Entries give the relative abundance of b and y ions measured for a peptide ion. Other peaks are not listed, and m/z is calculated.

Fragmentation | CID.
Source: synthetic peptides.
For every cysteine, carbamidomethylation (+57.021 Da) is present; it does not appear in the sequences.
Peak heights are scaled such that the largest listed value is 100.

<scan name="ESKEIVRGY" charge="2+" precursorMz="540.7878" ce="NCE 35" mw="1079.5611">
<mz_array>182.081 217.082 239.103 247.640 343.690 368.703 395.204 432.751 450.251 474.219 476.267 587.304 607.356 686.372 842.473 864.494 899.495</mz_array>
<intensity_array>27.00 7.00 21.00 1.00 1.00 2.00 100.00 37.99 37.01 13.00 1.00 1.00 28.00 45.00 4.00 12.00 45.00</intensity_array>
<annotation>"y1" "b2" "y2" "y4++" "b6++" "y6++" "y3" "y7++" "b8++" "b4" "y8++" "b5" "y5" "b6" "b7" "y7" "b8"</annotation>
</scan>

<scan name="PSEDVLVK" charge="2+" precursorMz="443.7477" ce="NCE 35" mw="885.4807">
<mz_array>147.113 185.092 229.670 246.181 314.135 351.705 359.265 395.221 429.162 458.334 528.230 573.361 641.314 702.403 740.383 789.435</mz_array>
<intensity_array>12.00 18.99 2.00 10.00 6.00 2.00 8.00 2.00 33.01 25.00 10.00 21.00 22.00 62.01 14.00 100.00</intensity_array>
<annotation>"y1" "b2" "y4++" "y2" "b3" "y6++" "y3" "y7++" "b4" "y4" "b5" "y5" "b6" "y6" "b7" "y7"</annotation>
</scan>

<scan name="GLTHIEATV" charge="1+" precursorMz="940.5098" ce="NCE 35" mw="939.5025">
<mz_array>409.219 522.303 532.298 651.346 669.357 722.383 770.404 823.431</mz_array>
<intensity_array>8.00 40.99 1.00 41.99 10.00 87.01 8.00 100.00</intensity_array>
<annotation>"b4" "b5" "y5" "b6" "y6" "b7" "y7" "b8"</annotation>
</scan>

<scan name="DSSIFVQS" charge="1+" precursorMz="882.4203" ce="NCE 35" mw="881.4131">
<mz_array>333.177 403.182 480.245 550.251 593.329 649.319 680.361 767.393 777.378</mz_array>
<intensity_array>4.00 5.00 17.00 27.00 3.00 100.00 4.00 3.00 52.00</intensity_array>
<annotation>"y3" "b4" "y4" "b5" "y5" "b6" "y6" "y7" "b7"</annotation>
</scan>

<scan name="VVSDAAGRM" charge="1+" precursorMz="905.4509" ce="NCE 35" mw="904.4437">
<mz_array>434.218 472.240 505.255 543.277 620.282 707.314 756.400 806.383</mz_array>
<intensity_array>3.00 2.00 100.00 3.00 3.00 3.00 33.01 2.00</intensity_array>
<annotation>"y4" "b5" "y5" "b6" "y6" "y7" "b8" "y8"</annotation>
</scan>

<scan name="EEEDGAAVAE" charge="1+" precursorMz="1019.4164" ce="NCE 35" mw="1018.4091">
<mz_array>388.135 503.162 517.262 631.221 632.289 702.258 761.331 801.326 872.363</mz_array>
<intensity_array>2.00 1.00 2.00 7.00 3.00 21.00 4.00 100.00 60.01</intensity_array>
<annotation>"b3" "b4" "y6" "b6" "y7" "b7" "y8" "b8" "b9"</annotation>
</scan>

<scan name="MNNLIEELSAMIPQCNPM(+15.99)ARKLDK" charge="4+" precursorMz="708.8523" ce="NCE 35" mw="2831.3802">
<mz_array>244.157 360.134 439.250 473.218 491.915 503.319 529.610 544.798 573.290 586.302 596.969 624.813 625.979 659.420 663.674 688.842 730.457 737.369 749.703 787.397 793.911 820.062 825.092 844.387 857.757 859.431 863.106 877.492 894.950 896.099 901.121 938.466 957.471 995.008 1044.503 1115.540 1124.050 1229.589 1246.581 1248.619</mz_array>
<intensity_array>1.00 1.00 1.00 2.00 14.00 2.00 4.00 2.00 4.00 5.00 5.00 4.00 4.00 2.00 2.00 4.00 2.00 100.00 5.00 7.00 14.00 3.00 4.00 11.00 4.00 22.00 13.00 2.00 4.00 4.00 6.00 16.00 13.00 2.00 1.00 6.00 1.00 2.00 7.00 3.00</intensity_array>
<annotation>"y6+++" "b3" "y7++" "b4" "y12+++" "y4" "y13+++" "y9++" "y14+++" "b5" "y15+++" "y10++" "y16+++" "y5" "y17+++" "y11++" "y6" "y12++" "y19+++" "y20+++" "y13++" "b21+++" "y21+++" "b7" "b22+++" "y14++" "y22+++" "y7" "y15++" "b23+++" "y23+++" "y16++" "b8" "y17++" "b9" "b10" "y19++" "b21++" "b11" "y10"</annotation>
</scan>

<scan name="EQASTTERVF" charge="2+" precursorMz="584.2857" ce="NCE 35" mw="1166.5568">
<mz_array>166.086 258.108 265.155 326.177 329.146 416.178 420.217 421.256 452.212 455.735 501.746 517.225 519.764 550.298 651.346 747.316 752.394 839.426 903.417 910.463 1002.485 1038.521</mz_array>
<intensity_array>8.77 10.53 15.78 3.51 5.26 1.75 5.26 29.83 15.78 12.28 100.00 7.02 7.02 31.57 43.85 3.51 31.57 36.84 8.77 31.57 12.28 5.26</intensity_array>
<annotation>"y1" "b2" "y2" "y5++" "b3" "b4" "y7++" "y3" "b8++" "y8++" "b9++" "b5" "y9++" "y4" "y5" "b7" "y6" "y7" "b8" "y8" "b9" "y9"</annotation>
</scan>

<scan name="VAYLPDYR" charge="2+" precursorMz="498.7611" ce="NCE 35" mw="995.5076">
<mz_array>171.113 175.119 275.635 334.176 338.182 413.708 447.260 449.227 453.209 550.262 659.340 663.346 826.409 897.446</mz_array>
<intensity_array>11.00 2.00 2.00 28.00 16.00 17.00 38.99 1.00 2.00 100.00 5.00 22.00 49.00 3.00</intensity_array>
<annotation>"b2" "y1" "y4++" "b3" "y2" "y6++" "b4" "y7++" "y3" "y4" "b6" "y5" "y6" "y7"</annotation>
</scan>

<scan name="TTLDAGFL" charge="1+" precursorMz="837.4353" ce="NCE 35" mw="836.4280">
<mz_array>407.229 431.214 502.251 522.256 559.272 635.340 706.341</mz_array>
<intensity_array>4.00 6.00 8.00 6.00 13.00 11.00 100.00</intensity_array>
<annotation>"y4" "b4" "b5" "y5" "b6" "y6" "b7"</annotation>
</scan>

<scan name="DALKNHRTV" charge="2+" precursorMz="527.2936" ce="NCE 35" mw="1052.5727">
<mz_array>187.071 219.134 300.155 313.672 375.235 377.720 418.230 428.250 434.262 468.754 469.780 512.294 542.293 626.337 679.352 754.432 835.453 867.516</mz_array>
<intensity_array>7.00 1.00 7.00 1.00 14.00 30.00 20.00 3.00 39.99 22.00 100.00 34.01 7.00 85.99 6.00 26.00 1.00 3.00</intensity_array>
<annotation>"b2" "y2" "b3" "y5++" "y3" "y6++" "b7++" "b4" "y7++" "b8++" "y8++" "y4" "b5" "y5" "b6" "y6" "b7" "y7"</annotation>
</scan>

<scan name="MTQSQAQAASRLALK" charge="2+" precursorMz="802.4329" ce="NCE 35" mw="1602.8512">
<mz_array>233.095 260.197 331.234 361.154 379.748 415.266 444.318 448.186 479.296 514.814 576.245 578.844 580.777 600.419 622.359 637.320 647.282 672.838 686.389 687.451 729.380 736.913 758.488 775.340 829.525 846.377 917.415 957.584 1004.447 1028.621 1156.680 1160.548 1243.712 1273.632 1344.669 1371.770 1457.753</mz_array>
<intensity_array>2.82 15.49 11.27 8.45 2.82 8.45 16.91 11.27 2.82 5.63 12.67 7.04 25.34 23.94 33.81 21.13 18.31 56.35 49.29 73.24 30.98 45.07 97.17 23.94 81.69 8.45 8.45 68.99 4.23 90.14 26.76 21.13 39.43 38.04 100.00 7.04 70.41</intensity_array>
<annotation>"b2" "y2" "y3" "b3" "y7++" "y8++" "y4" "b4" "y9++" "y10++" "b5" "y11++" "b11++" "y5" "y12++" "b12++" "b6" "b13++" "y13++" "y6" "b14++" "y14++" "y7" "b7" "y8" "b8" "b9" "y9" "b10" "y10" "y11" "b11" "y12" "b12" "b13" "y13" "b14"</annotation>
</scan>